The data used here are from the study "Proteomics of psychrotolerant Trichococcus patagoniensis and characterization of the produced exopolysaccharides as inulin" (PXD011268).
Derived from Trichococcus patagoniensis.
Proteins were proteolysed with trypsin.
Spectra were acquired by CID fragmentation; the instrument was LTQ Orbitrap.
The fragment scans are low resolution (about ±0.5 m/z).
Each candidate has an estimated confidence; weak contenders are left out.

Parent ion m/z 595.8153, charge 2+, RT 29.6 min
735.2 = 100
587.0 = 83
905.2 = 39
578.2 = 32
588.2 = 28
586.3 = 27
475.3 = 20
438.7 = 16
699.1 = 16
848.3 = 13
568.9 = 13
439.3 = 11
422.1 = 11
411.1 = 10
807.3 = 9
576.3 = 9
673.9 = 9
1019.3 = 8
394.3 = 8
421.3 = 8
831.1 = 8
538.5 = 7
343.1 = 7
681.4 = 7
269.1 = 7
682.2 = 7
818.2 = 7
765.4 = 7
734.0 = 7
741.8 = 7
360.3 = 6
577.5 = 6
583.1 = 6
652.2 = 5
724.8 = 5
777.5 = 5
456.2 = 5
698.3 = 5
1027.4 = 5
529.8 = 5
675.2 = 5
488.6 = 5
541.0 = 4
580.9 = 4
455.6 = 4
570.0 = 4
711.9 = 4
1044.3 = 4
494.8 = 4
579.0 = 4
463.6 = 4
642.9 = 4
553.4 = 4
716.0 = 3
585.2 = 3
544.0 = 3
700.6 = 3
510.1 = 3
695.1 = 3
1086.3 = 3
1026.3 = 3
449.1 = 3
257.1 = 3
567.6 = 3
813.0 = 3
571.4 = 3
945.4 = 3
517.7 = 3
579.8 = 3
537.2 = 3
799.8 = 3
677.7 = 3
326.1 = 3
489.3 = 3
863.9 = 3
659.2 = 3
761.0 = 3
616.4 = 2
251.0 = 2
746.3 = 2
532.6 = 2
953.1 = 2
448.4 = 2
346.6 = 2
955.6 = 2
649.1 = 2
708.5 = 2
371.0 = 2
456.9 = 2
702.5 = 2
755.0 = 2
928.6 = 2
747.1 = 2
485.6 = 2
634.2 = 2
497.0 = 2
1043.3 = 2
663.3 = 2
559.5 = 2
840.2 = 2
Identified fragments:
475.3  y4
735.2  y6
848.3  y7
905.2  y8
1019.3  y9
456.2  b5
945.4  b9
1044.3  b10
585.2  b6-H2O
699.1  b7-NH3
1027.4  b10-NH3
587.0  parent-H2O²⁺
Proposed peptide: NGNGLFIDNVK
ID confidence: almost certain
Calculated monoisotopic mass: 1189.6091 Da | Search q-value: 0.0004 | Organism: Trichococcus patagoniensis | Residues the ladder does not order: N1-G2, F6-I7, D8-N9